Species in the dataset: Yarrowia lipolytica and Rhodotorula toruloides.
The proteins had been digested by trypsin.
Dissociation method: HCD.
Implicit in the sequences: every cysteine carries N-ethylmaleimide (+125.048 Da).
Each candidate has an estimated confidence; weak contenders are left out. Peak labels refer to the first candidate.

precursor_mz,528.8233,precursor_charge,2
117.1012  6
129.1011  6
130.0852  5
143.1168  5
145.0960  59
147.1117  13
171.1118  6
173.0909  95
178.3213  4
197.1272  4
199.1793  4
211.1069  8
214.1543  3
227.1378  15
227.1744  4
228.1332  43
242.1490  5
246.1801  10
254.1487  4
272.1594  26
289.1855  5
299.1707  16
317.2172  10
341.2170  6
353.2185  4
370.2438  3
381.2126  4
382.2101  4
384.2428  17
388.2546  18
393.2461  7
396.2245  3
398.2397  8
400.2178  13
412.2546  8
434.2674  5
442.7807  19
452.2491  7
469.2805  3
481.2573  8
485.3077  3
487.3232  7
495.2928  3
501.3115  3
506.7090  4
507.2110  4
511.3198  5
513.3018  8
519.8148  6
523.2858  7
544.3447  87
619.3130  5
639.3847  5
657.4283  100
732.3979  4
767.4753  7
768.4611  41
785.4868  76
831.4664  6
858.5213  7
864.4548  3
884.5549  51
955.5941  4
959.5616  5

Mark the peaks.
147.11 [y1], 246.18 [y2], 317.22 [y3], 388.25 [y4], 487.32 [y5], 544.34 [y6], 657.43 [y7], 785.49 [y8], 393.25 [y8^2], 884.55 [y9], 442.78 [y9^2], 955.59 [y10], 173.09 [b2], 272.16 [b3], 400.22 [b4], 513.30 [b5], 129.10 [y1-H2O], 130.09 [y1-NH3], 370.24 [y4-H2O], 768.46 [y8-NH3], 434.27 [y9-NH3^2], 254.15 [b3-H2O], 382.21 [b4-H2O], 495.29 [b5-H2O], 145.10 [a2], 485.31 [a5], 519.81 [parent-H2O^2], 143.12 [internal AV-CO], 171.11 [internal AV], 214.15 [internal QL-CO], 228.13 [internal VQ], 242.15 [internal QL], 299.17 [internal AVQ], 341.22 [internal VQL], 398.24 [internal VQLG], 412.25 [internal AVQL]

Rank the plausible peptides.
{"TAVQLGVAAVK": "high, 99%"}

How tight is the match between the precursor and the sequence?
Expected m/z 528.8242; deviation -1.7 ppm.

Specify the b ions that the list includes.
b2, b3, b4 and b5.

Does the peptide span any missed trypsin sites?
No, none.